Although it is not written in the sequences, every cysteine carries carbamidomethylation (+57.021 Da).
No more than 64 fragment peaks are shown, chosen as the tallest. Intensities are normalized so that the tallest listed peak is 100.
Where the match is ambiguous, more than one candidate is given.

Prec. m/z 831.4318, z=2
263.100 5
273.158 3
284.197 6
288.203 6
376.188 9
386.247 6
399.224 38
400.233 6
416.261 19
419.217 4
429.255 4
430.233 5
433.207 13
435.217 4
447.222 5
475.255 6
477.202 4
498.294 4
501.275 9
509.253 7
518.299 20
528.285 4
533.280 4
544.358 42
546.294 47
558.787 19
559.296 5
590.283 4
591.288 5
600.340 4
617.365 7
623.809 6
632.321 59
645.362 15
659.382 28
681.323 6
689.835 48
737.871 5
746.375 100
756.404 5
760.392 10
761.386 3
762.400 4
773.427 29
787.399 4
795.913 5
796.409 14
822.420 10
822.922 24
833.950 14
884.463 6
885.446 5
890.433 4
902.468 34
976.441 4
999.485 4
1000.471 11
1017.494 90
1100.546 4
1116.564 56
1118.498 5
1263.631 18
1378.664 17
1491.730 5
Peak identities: 288.203 [y2] | 416.261 [y3] | 544.358 [y4] | 659.382 [y5] | 773.427 [y6] | 902.468 [y7] | 1017.494 [y8] | 509.253 [y8 2+] | 1116.564 [y9] | 558.787 [y9 2+] | 1263.631 [y10] | 632.321 [y10 2+] | 1378.664 [y11] | 689.835 [y11 2+] | 1491.730 [y12] | 746.375 [y12 2+] | 795.913 [y13 2+] | 284.197 [b3] | 399.224 [b4] | 546.294 [b5] | 645.362 [b6] | 760.392 [b7] | 1118.498 [b10] | 623.809 [b11 2+] | 756.404 [y6-NH3] | 884.463 [y7-H2O] | 885.446 [y7-NH3] | 999.485 [y8-H2O] | 1000.471 [y8-NH3] | 681.323 [y11-NH3 2+] | 737.871 [y12-NH3 2+] | 787.399 [y13-NH3 2+] | 528.285 [b5-H2O] | 518.299 [a5] | 617.365 [a6] | 822.420 [precursor-H2O 2+] | 822.922 [precursor-NH3 2+] | 376.188 [int(LDF)] | 475.255 [int(VLDF)] | 477.202 [int(DFVD)]
Proposed peptide: AVLDFVDENDKQIR 0.99
PTMs: none; Molecular formula: C72H116N20O25; Precursor error: +4.2 ppm; Backbone bonds with an ion: 12 of 13; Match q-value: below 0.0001; Observed mass: 1660.849 Da

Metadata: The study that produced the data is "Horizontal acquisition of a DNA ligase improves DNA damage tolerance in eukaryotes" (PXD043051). The analysed material came from Adineta vaga. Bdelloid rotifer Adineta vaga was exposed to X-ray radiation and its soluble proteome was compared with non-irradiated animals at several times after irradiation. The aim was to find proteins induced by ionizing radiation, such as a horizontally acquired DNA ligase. Sample details: material: whole animal soluble protein extract. The enzyme used for digestion was trypsin. Note that the instrument was timsTOF Pro.